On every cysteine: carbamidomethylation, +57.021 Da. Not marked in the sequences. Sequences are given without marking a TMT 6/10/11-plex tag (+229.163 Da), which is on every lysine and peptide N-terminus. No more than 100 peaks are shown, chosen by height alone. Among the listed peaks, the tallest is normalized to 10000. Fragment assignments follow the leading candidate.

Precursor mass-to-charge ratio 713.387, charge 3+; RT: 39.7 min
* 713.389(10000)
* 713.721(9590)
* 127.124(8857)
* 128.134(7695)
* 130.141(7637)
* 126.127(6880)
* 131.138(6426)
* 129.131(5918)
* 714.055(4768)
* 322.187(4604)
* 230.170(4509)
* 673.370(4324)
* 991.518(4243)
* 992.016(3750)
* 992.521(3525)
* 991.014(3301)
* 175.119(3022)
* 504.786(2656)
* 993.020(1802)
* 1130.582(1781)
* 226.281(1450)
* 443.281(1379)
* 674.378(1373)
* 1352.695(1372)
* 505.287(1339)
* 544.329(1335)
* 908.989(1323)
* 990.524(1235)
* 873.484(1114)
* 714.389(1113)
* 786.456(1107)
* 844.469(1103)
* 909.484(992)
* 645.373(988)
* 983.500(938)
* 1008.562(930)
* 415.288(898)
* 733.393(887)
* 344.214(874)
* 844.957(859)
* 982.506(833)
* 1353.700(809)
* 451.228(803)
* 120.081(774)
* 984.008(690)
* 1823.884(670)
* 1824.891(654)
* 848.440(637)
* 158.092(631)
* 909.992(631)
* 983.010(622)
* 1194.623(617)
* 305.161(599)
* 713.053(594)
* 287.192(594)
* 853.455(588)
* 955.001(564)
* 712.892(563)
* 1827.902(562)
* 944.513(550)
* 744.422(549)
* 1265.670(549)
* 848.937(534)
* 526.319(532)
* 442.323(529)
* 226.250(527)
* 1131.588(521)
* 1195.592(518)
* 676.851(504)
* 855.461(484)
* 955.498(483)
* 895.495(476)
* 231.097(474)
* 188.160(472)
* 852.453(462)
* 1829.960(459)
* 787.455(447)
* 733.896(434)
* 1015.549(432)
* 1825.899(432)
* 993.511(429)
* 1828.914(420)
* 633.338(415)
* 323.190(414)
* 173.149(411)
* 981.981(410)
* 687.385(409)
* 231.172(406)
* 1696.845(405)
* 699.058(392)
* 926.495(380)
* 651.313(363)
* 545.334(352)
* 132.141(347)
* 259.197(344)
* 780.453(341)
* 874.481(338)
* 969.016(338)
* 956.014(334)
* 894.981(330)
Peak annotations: y1 +R = 175.119, y2 +F = 322.187, y3 +E = 451.228, y5 +AE = 651.313, y6 +K = 1008.562, y6²⁺ = 504.786, y8 +AD = 1194.623, y9 +A = 1265.670, y9²⁺ = 633.338, y10 +S = 1352.695, y10²⁺ = 676.851, y11²⁺ +I = 733.393, y13²⁺ +TE = 848.440, y15²⁺ +GV = 926.495, b1 +G = 287.192, b2 +G = 344.214, b3 +V = 443.281, b4 +T = 544.329, b5 +E = 673.370, b6 +I = 786.456, b7 +S = 873.484, b8 +A = 944.513, b9 +A = 1015.549, b10 +D = 1130.582, b11²⁺ +K = 744.422, b13²⁺ +AE = 844.469, b14²⁺ +E = 908.989, b15²⁺ +F = 982.506, y1-NH3 = 158.092, y2-NH3 = 305.161, b4-H2O = 526.319, b7-H2O = 855.461, a1 = 259.197, a3 = 415.288, a5 = 645.373, p³⁺ = 713.389, internal-TE = 231.097, internal-KAEE = 687.385, immonium F = 120.081, cleaved tag = 230.170, tag reporter = 126.127, tag reporter = 127.124, tag reporter = 128.134, tag reporter = 129.131, tag reporter = 130.141, tag reporter = 131.138, tag reporter M+1 = 132.141, cleaved tag M+1 = 231.172, y2 M+1 = 323.190, y6²⁺ M+1 = 505.287, b4 M+1 = 545.334, b5 M+1 = 674.378, p³⁺ M+1 = 713.721, p³⁺ M+2 = 714.055, p³⁺ M+3 = 714.389, y11²⁺ M+1 = 733.896, b6 M+1 = 787.455, y13²⁺ M+1 = 848.937, b7 M+1 = 874.481, b14²⁺ M+1 = 909.484, b14²⁺ M+2 = 909.992, b15²⁺ M+1 = 983.010, b10 M+1 = 1131.588, y10 M+1 = 1353.700
Best match: GGVTEISAADKAEEFR - 99%
PTMs: only the fixed ones
Calculated monoisotopic mass: 2137.1421 Da
Cleavages seen: 14 of 15
Protein: Xaa-Pro aminopeptidase 1 (XPNPEP1, Q9NQW7)
Taxon: Homo sapiens
Order not fixed by the main ion series: A12-E13

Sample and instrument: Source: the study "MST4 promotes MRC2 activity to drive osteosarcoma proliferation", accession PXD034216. The sample derives from Homo sapiens. Experimental condition: strain: SaOS-2; material: osteosarcoma cells; tmt mix: MST4 overexpression and empty vector control, three replicates each. Protein cleavage by trypsin. Instrument used: Orbitrap Fusion. Fragmentation used: HCD.